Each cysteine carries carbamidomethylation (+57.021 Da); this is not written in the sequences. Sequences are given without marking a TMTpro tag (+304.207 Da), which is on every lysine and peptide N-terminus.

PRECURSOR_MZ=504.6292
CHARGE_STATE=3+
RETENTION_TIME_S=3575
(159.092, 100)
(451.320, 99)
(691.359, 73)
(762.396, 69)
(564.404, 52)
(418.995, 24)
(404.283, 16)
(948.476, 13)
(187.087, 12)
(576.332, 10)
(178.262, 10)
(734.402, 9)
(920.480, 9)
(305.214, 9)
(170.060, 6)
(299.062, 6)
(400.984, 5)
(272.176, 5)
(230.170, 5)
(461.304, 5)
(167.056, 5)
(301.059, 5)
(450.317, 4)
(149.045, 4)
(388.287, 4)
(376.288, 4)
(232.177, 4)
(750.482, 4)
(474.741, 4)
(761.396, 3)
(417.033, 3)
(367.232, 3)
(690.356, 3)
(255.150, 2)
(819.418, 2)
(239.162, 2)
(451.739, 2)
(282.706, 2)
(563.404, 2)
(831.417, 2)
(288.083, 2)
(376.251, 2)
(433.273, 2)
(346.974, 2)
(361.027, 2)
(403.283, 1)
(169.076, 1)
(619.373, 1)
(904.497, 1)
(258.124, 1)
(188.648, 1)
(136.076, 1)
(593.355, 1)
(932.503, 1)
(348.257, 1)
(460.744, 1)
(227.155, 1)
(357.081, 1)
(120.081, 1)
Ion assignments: 451.320: y1+, 564.404: y2+, 282.706: y2++, 750.482: y3+, 404.283: b1+, 461.304: b2+, 576.332: b3+, 691.359: b4+, 762.396: b5+, 948.476: b6+, 367.232: y3-NH3++, 376.288: a1+, 734.402: a5+, 920.480: a6+, 258.124: internal AW, 288.083: internal GDD, 159.092: Imm-W, 305.214: cleaved tag
Possible sequences:
* VGDDAWIK: almost certain, 99%
PTMs: only the fixed ones
Chemical formula: C57[13C]14H112N12[15N]4O19
Backbone bonds with an ion: 7 of 7
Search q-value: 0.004
Precursor neutral mass: 1510.866 Da
Order taken from the database: none

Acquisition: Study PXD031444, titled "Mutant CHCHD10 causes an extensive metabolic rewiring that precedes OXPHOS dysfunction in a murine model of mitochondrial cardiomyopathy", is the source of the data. The specimen is from Mus musculus. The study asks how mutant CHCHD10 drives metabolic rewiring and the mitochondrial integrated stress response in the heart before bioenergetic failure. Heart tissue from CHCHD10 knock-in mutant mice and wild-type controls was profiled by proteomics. Recorded for this sample: material: heart. Protein digestion was performed with trypsin. Which instrument and fragmentation? Orbitrap Fusion Lumos and HCD.